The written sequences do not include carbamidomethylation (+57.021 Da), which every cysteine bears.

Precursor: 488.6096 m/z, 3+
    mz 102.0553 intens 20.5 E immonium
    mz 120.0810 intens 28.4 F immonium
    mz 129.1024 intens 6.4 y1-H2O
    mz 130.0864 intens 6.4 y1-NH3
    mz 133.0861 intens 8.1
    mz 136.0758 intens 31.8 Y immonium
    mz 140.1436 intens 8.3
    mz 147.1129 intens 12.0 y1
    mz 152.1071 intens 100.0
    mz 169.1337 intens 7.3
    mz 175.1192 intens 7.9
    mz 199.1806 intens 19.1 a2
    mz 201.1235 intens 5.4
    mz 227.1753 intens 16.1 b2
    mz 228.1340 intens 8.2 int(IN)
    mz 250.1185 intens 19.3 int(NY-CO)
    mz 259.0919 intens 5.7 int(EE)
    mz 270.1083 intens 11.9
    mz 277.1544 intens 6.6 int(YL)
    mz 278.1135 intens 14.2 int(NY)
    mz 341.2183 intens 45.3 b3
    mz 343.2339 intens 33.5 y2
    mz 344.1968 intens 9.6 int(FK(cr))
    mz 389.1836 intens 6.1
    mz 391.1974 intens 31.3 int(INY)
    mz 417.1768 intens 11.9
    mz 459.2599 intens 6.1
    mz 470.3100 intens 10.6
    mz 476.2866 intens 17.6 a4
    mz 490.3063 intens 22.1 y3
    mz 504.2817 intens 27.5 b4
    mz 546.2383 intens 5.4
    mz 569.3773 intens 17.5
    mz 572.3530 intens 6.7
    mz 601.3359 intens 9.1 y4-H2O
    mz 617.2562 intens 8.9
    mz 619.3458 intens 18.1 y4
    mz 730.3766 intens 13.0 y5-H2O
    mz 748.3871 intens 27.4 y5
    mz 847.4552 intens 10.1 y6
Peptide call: LINYLVEEFK(cr)K
How sure: almost certain, 99%
Alternative assignments: n/a
Modified residues: crotonylation on K10
Molecular formula: C71H110N14O19
Matched intensity: 67%
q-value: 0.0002
Protein: Chaperone protein DnaK (dnaK, P0A6Z0)
Position in protein: 236-246
Protein's organism: Escherichia coli
Measured neutral mass: 1462.807 Da
Order taken from the database: none

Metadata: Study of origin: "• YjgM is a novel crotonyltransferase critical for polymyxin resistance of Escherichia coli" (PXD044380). The sample material stems from Escherichia coli. Protein digestion was performed with trypsin. Mass spectrometer: Q Exactive. Fragmentation method: HCD.